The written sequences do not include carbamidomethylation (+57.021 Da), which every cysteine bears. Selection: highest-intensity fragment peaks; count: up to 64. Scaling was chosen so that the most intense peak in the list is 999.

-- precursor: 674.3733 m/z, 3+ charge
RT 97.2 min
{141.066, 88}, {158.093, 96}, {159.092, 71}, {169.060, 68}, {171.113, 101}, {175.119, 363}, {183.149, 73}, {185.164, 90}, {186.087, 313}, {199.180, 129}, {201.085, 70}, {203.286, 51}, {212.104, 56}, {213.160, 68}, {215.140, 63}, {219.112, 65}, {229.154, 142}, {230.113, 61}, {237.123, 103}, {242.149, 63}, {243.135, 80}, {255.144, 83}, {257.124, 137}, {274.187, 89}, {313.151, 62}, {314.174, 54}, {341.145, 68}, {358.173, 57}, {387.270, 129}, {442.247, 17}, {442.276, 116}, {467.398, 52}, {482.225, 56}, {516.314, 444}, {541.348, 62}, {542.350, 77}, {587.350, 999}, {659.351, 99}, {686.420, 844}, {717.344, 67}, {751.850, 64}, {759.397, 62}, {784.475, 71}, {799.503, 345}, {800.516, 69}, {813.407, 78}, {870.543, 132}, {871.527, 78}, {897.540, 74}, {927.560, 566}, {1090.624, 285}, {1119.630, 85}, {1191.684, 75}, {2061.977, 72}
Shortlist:
  ANAELFALTYGALVAELVR - near certain, 99%
PTMs: none | Theoretical neutral mass: 2020.0993 Da | Mass error: -0.6 ppm | Bond coverage: 12 of 18 | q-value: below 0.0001 | Protein: Trafficking protein particle complex subunit (PTTT1_LOCUS31367, A0A8J9TQN1) | Protein positions: 22-40 | Residues the ladder does not order: A1-N2, E4-T9
Marked peaks:
| m/z | ion |
|---|---|
| 587.350 | y5 |
| 686.420 | y6 |
| 927.560 | y9 |
| 516.314 | y4 |
| 175.119 | y1 |
| 799.503 | y7 |
| 186.087 | b2 |
| 1090.624 | y10 |
| 257.124 | b3 |
| 870.543 | y8 |
| 387.270 | y3 |
| 171.113 | int. VA |
| 158.093 | a2 |
| 185.164 | int. LV-CO |
| 274.187 | y2 |
| 243.135 | int. EL |
| 813.407 | b8-NH3 |
| 201.085 | int. AE |
| 213.160 | int. LV |
| 169.060 | b2-NH3 |
| 219.112 | int. FA |
| 242.149 | int. GAL |
| 215.140 | int. LT |
| 482.225 | b5-NH3 |

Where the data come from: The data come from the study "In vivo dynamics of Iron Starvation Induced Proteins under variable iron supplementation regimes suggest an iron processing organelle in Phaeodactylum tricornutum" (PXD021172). Species sampled: Phaeodactylum tricornutum. Sample details: material: cells. Proteolysis: trypsin. Spectrometer: Q Exactive Plus.